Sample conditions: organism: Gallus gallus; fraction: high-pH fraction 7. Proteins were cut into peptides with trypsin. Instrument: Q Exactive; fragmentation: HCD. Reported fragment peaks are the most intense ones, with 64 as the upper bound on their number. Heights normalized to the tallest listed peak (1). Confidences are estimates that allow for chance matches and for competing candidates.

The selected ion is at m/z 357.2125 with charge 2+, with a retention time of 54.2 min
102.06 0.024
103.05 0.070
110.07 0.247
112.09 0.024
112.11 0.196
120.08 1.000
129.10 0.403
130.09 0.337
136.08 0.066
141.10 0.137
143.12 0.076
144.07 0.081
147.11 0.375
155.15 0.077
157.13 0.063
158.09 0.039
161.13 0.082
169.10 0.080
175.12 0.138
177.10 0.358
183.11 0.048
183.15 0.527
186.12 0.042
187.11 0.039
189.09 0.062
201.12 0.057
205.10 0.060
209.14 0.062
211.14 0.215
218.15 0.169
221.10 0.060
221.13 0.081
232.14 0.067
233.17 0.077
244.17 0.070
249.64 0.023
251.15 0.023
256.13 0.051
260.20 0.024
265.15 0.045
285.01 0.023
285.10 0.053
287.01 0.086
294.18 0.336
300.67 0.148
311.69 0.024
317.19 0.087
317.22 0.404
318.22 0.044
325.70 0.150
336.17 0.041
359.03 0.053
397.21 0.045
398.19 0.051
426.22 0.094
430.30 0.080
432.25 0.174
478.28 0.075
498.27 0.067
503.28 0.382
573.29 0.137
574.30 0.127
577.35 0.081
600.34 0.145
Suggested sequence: LPADVAK
Match confidence: tentative
Other candidates: IPADVAK, tentative
Observed mass: 712.410 Da
Assignments, assuming the first: a2 = 183.15; y3 = 317.22; y1-H2O = 129.10; y5 = 503.28; y1 = 147.11; y1-NH3 = 130.09; b2 = 211.14; y4 = 432.25; y2 = 218.15; y6²⁺ = 300.67; y6 = 600.34; y2-NH3 = 201.12; b4 = 397.21